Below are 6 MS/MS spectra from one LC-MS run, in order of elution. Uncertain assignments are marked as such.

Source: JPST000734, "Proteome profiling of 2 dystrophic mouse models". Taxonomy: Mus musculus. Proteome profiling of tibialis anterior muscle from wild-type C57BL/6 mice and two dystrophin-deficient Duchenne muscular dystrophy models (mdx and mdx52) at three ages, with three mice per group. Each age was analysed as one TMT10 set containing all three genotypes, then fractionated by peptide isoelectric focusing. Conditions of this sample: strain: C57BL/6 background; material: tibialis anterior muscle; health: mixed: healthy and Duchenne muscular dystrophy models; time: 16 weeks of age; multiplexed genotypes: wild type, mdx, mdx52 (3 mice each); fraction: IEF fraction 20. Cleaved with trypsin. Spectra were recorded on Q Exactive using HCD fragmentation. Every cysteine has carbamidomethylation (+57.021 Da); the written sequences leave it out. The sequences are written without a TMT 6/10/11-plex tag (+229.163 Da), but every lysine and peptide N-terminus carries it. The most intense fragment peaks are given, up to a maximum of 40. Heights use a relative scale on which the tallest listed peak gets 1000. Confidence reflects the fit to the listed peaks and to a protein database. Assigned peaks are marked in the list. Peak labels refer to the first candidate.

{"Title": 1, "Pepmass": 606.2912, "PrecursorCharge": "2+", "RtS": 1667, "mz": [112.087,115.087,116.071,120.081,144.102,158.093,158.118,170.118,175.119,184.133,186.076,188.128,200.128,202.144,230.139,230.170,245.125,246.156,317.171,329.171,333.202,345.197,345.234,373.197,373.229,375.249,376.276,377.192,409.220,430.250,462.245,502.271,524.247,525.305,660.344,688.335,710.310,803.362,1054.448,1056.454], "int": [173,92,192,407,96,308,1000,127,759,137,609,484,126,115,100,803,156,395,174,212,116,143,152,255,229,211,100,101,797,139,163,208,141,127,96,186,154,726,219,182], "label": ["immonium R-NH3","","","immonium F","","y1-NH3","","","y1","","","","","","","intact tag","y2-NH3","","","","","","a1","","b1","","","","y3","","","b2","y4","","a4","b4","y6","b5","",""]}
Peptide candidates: {"E[Methyl]EGEDFSR": "90%"}
Theoretical neutral mass: 1210.5669 Da
Measured neutral mass: 1210.568 Da

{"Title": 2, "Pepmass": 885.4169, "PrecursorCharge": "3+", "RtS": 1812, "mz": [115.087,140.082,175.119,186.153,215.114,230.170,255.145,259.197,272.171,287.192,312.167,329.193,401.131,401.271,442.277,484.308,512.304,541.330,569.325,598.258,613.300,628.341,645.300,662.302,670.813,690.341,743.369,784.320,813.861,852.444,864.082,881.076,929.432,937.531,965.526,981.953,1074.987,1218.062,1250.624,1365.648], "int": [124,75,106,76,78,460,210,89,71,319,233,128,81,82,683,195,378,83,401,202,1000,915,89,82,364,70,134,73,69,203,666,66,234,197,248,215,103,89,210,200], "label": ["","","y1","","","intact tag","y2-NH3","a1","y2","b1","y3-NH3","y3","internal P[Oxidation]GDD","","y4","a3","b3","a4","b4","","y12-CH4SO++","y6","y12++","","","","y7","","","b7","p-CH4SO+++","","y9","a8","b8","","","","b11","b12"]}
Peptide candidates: {"GPQGP[Oxidation]P[Oxidation]GLP[Oxidation]GDDGM[Oxidation]RGEDGEIGPR": "75%", "another sequence or form": "25%"}
Measured neutral mass: 2653.229 Da

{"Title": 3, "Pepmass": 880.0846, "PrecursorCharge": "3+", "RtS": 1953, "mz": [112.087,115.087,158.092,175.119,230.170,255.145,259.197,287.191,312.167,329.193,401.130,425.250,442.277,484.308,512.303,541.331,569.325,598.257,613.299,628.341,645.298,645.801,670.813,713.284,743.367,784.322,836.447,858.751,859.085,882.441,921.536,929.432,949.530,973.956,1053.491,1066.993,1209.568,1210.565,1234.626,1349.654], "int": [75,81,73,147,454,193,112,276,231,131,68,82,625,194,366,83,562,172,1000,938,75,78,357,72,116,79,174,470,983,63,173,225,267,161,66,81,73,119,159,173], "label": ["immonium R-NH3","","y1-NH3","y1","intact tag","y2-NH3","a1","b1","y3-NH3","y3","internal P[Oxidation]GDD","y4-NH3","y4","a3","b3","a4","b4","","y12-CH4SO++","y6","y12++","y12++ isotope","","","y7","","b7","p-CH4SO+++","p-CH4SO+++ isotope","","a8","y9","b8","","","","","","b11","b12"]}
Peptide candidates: {"GPQGPP[Oxidation]GLP[Oxidation]GDDGM[Oxidation]RGEDGEIGPR": "70%", "another sequence or form": "30%"}
Measured neutral mass: 2637.232 Da

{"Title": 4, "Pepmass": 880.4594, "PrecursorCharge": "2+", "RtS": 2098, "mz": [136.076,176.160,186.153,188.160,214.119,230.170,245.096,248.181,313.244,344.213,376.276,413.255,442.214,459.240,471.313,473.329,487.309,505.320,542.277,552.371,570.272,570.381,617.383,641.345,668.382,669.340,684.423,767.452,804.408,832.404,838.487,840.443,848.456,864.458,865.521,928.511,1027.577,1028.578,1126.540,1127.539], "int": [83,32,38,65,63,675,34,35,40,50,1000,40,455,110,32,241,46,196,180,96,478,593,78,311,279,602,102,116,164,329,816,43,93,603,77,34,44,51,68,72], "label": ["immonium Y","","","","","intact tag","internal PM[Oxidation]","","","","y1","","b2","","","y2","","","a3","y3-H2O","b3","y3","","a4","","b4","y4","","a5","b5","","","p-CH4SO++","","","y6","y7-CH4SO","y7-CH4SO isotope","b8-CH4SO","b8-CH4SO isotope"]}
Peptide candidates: {"D[Dehydrated]DQVYPM[Oxidation]NPPK": "45%", "DD[Dehydrated]QVYPM[Oxidation]NPPK": "45%", "another sequence or form": "10%"}
Same sequence; the site is what is uncertain.
Measured neutral mass: 1758.904 Da

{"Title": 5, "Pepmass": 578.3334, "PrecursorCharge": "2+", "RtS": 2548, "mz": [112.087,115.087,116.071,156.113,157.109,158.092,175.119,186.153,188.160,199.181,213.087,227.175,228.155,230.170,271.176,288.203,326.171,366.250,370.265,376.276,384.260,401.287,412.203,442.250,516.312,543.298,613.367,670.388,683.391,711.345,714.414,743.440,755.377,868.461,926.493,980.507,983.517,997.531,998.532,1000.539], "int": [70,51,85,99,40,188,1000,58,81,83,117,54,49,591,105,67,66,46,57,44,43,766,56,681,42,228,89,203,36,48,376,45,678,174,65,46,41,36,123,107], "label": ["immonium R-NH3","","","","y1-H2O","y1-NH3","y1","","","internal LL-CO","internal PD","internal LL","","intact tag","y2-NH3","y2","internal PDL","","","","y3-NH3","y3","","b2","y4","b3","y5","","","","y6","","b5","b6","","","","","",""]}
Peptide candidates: {"PDTPDLLR": "99%"}
Theoretical neutral mass: 1154.6498 Da
Measured neutral mass: 1154.652 Da
Peptide ends: one end was not made by the enzyme

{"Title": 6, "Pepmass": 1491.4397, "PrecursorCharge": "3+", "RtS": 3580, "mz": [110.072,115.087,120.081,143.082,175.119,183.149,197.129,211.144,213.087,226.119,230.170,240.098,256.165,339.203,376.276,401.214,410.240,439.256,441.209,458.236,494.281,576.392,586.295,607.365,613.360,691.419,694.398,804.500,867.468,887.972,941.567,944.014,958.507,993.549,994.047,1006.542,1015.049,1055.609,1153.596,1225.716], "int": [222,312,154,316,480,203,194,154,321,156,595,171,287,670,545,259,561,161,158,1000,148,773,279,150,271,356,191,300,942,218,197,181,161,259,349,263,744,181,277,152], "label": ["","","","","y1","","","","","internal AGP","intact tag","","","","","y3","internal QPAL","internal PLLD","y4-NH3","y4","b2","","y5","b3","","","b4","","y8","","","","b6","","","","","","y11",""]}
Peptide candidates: {"YTLSYTAGPQGSPLLDPDIQITGNNIM[Oxidation]LVASQPALQGPER via the M+1 peak": "65%", "YTLSYTAGPQGSP[Oxidation]LLDPDIQITGNNIMLVASQPALQGPER via the M+1 peak": "5%", "YTLSYTAGP[Oxidation]QGSPLLDPDIQITGNNIMLVASQPALQGPER via the M+1 peak": "5%", "YTLSYTAGPQGSPLLDP[Oxidation]DIQITGNNIMLVASQPALQGPER via the M+1 peak": "5%", "another sequence or form": "20%"}
Same sequence; the site is what is uncertain.
Measured neutral mass: 4471.297 Da (M+1 peak)